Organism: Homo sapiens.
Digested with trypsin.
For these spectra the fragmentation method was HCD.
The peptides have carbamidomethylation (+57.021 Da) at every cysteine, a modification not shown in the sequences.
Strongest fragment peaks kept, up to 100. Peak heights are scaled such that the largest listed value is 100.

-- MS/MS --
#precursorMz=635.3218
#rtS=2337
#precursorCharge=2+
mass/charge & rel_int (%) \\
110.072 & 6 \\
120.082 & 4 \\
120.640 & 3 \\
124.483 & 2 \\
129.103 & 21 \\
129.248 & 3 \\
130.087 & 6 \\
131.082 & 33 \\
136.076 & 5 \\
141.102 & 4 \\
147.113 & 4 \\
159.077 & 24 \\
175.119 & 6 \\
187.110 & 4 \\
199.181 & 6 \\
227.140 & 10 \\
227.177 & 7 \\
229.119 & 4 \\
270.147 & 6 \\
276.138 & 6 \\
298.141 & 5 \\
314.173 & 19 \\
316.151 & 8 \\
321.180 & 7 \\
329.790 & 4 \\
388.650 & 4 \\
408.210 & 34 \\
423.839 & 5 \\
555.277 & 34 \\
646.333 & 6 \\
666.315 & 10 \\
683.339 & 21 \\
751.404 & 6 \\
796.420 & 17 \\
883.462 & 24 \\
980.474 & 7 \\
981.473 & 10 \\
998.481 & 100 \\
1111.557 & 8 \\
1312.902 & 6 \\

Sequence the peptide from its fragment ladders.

The precursor has m/z 635.3218 and charge 2+, which gives a neutral mass of 1268.629 Da.

The y-ion series, read from the C-terminus, with a start of 19.018 (water plus a proton):
y1 147.113: +128.095 = K
y3 321.180: +174.067 = a mass that would fit S + S
y4 408.210: +87.030 = S
y5 555.277: +147.067 = F
y6 683.339: +128.062 = Q
y7 796.420: +113.081 = L/I
y8 883.462: +87.042 = S
y9 998.481: +115.019 = a mass that would fit D
y10 1111.557: +113.076 = L/I
Spacing between the final y ion and MH+: 158.08 = perhaps A + S, or G + T (order unknown)

Sequence with mass gaps: <gap 158.08>L<gap 115.019>SLQFS<gap 174.067>K. Any L could be I.

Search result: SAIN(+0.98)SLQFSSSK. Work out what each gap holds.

158.08 Da is SA, whose residues add up to 158.069.
115.019 Da is N(+0.98), whose residues add up to 115.027.
174.067 Da is SS, whose residues add up to 174.064.
Total: 1268.625 Da calculated, 1268.629 Da from the precursor.

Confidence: near certain, 99%
Matched peaks: {"y9+": 998.481, "y4+": 408.210, "y5+": 555.277, "a2+": 131.082, "y8+": 883.462, "b2+": 159.077, "y6+": 683.339, "y1-H2O+": 129.103, "y7+": 796.420, "y6-NH3+": 666.315, "y10+": 1111.557, "internal IN(+0.98)S": 316.151, "y3+": 321.180, "y9-H2O+": 980.474, "y1-NH3+": 130.087, "internal IN(+0.98)S-H2O": 298.141, "internal IN(+0.98)": 229.119, "imm F": 120.082, "y1+": 147.113}